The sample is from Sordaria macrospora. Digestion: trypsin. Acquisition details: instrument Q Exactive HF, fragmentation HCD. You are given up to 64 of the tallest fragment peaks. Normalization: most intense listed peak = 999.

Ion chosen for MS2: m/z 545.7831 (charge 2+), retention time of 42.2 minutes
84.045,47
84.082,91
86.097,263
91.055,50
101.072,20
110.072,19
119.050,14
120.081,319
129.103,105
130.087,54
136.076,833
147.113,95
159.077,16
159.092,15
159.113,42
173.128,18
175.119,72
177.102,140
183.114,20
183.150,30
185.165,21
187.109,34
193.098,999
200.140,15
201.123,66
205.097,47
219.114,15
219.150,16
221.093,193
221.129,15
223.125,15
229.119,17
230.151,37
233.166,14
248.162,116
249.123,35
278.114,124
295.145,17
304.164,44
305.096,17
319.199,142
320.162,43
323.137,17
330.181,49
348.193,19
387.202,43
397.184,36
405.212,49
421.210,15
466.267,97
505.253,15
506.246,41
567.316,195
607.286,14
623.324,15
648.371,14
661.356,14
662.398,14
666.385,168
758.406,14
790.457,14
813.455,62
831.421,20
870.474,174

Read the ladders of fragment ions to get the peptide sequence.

The uncharged mass of the precursor at m/z 545.7831 (2+) is 1089.552 Da.

Beginning at water plus a proton (19.018), read the y ions from the C-terminus:
y1 147.113: +128.095 = K
y2 248.162: +101.049 = T
y3 319.199: +71.037 = A
y4 466.267: +147.068 = F
y5 567.316: +101.049 = T
y6 666.385: +99.069 = V
y7 813.455: +147.070 = F
y8 870.474: +57.019 = G
Last y ion to MH+: 220.08 = a gap that fits G + Y (order open)

In the b series, reading runs from the N-terminus and begins at a proton (1.007):
b2 221.093: +220.086 = a gap that fits G + Y (order open)
b3 278.114: +57.021 = G

That gives [220.086]GFVTFATK; these steps do not settle the rest.

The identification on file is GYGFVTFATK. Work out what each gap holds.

220.086 Da is GY, whose residues add up to 220.085.
Peptide mass: 1089.549 Da (calculated).

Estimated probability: 0.99
Matched peaks:
193.098	a_2
136.076	imm Y
120.081	imm F
567.316	y_5
221.093	b_2
870.474	y_8
666.385	y_6
319.199	y_3
177.102	internal-GF-28
278.114	b_3
248.162	y_2
129.103	y_1-18
466.267	y_4
147.113	y_1
84.082	imm K-17
201.123	internal-VT
813.455	y_7
130.087	y_1-17
330.181	internal-FVT-18
405.212	internal-GFVT
205.097	internal-GF
304.164	internal-GFV
320.162	internal-TFA
506.246	b_5-18
230.151	y_2-18
249.123	internal-TF
183.114	internal-VT-18
348.193	internal-FVT
173.128	internal-VT-28
219.114	internal-FA
221.129	internal-TF-28
421.210	internal-TFAT
648.371	y_6-18
607.286	b_6-18